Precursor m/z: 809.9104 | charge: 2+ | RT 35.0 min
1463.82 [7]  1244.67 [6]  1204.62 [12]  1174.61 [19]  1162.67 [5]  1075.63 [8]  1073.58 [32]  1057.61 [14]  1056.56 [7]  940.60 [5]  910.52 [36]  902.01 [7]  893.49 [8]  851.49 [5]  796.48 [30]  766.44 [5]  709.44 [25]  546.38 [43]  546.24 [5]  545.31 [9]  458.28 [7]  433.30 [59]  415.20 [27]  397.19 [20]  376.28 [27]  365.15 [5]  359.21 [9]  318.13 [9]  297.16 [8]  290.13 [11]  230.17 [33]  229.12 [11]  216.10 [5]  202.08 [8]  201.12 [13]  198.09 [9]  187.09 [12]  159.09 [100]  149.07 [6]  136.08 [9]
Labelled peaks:
376.28: y1 +K[TMT6plex]
433.30: y2 +G
546.38: y3 +L
709.44: y4 +Y
796.48: y5 +S
910.52: y6 +N
1073.58: y7 +Y
1204.62: y8 +M
229.12: b2 +EV
415.20: b3 +W
546.24: b4 +M
893.49: y6-NH3
1056.56: y7-NH3
397.19: b3-H2O
201.12: a2
290.13: internal-WM-CO
318.13: internal-WM
365.15: internal-YNS
136.08: imm Y
159.09: imm W
230.17: tag ion
Sequences that fit:
1) EVWMYNSYLGK[TMT6plex] (prob. 99%)
Elemental formula: C73[13C]4H112N15[15N]O20S
Theoretical neutral mass: 1617.8064 Da
Mass error: -0.1 ppm
Explained intensity: 77%
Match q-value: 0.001
Measured neutral mass: 1617.806 Da
Order not fixed by the main ion series: E1-V2

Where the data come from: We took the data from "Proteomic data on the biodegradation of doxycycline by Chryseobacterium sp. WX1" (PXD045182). The sample was taken from Chryseobacterium sp. P567. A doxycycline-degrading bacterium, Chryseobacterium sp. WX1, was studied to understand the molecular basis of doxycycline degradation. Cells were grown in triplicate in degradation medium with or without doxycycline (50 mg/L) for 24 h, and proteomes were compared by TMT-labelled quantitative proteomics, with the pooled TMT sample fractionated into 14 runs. Sample details: strain: WX1; material: cells; time: 24 h; medium: doxycycline degradation medium. Proteolysis was carried out with trypsin. Instrument used: Orbitrap Exploris 480. Fragmentation used: HCD.